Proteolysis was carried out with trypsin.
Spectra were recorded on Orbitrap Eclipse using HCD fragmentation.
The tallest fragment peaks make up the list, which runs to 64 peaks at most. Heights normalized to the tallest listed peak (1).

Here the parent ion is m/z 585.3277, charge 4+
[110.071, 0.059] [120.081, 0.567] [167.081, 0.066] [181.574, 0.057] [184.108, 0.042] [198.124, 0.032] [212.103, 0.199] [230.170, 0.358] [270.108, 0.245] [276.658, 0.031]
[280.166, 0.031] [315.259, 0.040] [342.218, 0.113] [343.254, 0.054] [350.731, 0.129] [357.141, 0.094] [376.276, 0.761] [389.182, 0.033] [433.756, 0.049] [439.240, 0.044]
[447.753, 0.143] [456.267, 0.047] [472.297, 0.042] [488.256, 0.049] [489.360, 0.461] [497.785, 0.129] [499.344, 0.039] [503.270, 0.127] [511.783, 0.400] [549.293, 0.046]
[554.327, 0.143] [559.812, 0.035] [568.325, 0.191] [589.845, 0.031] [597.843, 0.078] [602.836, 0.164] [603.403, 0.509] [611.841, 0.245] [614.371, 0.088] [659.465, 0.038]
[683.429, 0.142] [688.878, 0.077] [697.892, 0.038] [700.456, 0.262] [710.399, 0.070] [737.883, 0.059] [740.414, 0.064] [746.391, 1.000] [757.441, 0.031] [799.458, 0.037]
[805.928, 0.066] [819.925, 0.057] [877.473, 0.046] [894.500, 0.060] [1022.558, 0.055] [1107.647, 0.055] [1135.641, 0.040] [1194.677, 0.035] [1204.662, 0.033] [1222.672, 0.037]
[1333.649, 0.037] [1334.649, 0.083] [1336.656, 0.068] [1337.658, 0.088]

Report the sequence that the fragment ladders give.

The precursor has m/z 585.3277 and charge 4+, which gives a neutral mass of 2337.282 Da.

y series from the C-terminal end, starting value H2O + H+ (19.018):
y1 376.276: +357.258 = K(+229.16)
y2 489.360: +113.084 = L/I
y3 603.403: +114.043 = N
y4 700.456: +97.053 = P
From the final y ion to the whole peptide (MH+): 1637.83 = an open gap

Start at 1.007 (a proton) and follow the b series from the N-terminus:
b1 343.254: +342.247 = L/I with the terminal +229.16
b2 472.297: +129.043 = E
b4 757.441: +285.144 = possibly E + R, or V + W (order not shown)
b5 894.500: +137.059 = H
b6 1022.558: +128.058 = Q
b7 1135.641: +113.083 = L/I
b8 1222.672: +87.031 = S

Between the cleavages of b 1222.672 and y 700.456, by the precursor mass: 416.17 = an open gap

From these steps alone: (tmt)-LE<gap 285.144>HQLS<gap 416.17>PNLK(tmt). L = Leu or Ile.

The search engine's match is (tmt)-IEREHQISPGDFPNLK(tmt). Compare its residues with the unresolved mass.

285.144 Da is RE, whose residues add up to 285.144.
416.17 Da is PGDF, whose residues add up to 416.170.
Its calculated mass is 2337.285 Da, and the precursor gives 2337.282.

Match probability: 0.99
Ions assigned: 376.276 y1, 489.360 y2, 603.403 y3, 700.456 y4, 350.731 y4++, 343.254 b1, 472.297 b2, 757.441 b4, 894.500 b5, 447.753 b5++, 1022.558 b6, 511.783 b6++, 1135.641 b7, 568.325 b7++, 1222.672 b8, 611.841 b8++, 688.878 b10++, 746.391 b11++, 819.925 b12++, 683.429 y4-NH3, 342.218 y4-NH3++, 740.414 b4-NH3, 877.473 b5-NH3, 439.240 b5-NH3++, 503.270 b6-NH3++, 559.812 b7-NH3++, 1204.662 b8-H2O, 602.836 b8-H2O++, 737.883 b11-NH3++, 315.259 a1, 1107.647 a7, 1194.677 a8, 184.108 int. PN-CO, 212.103 int. PN, 270.108 int. PGD, 357.141 int. SPGD, 110.071 immonium H, 120.081 immonium F, 230.170 cleaved tag